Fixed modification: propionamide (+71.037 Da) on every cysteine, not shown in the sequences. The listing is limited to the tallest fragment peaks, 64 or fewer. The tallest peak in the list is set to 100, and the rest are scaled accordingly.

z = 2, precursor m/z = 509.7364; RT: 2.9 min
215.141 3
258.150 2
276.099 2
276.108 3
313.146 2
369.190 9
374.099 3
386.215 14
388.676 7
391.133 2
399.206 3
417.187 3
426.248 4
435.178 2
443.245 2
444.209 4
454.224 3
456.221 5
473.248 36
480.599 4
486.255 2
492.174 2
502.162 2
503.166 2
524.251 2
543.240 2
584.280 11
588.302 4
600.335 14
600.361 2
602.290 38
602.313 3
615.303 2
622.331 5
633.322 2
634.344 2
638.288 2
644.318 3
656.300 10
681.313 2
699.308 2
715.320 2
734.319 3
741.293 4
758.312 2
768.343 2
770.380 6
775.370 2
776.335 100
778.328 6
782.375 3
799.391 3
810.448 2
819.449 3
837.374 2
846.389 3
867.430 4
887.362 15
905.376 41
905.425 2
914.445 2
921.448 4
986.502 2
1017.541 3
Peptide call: IECESPNR
Certainty: confident, 99%
Monoisotopic mass: 1017.4549 Da | Explained intensity: 63% | Observed mass: 1017.458 Da
Peak annotations:
- 215.141: a2
- 369.190: y3-NH3
- 386.215: y3
- 388.676: y6^2
- 456.221: y4-NH3
- 473.248: y4
- 584.280: y5-H2O
- 602.290: y5
- 776.335: y6
- 887.362: y7-H2O
- 905.376: y7

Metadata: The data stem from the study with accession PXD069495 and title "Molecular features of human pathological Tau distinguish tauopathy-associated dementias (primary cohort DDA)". This one is from Homo sapiens. The proteins underwent trypsin digestion. The instrument was timsTOF Pro.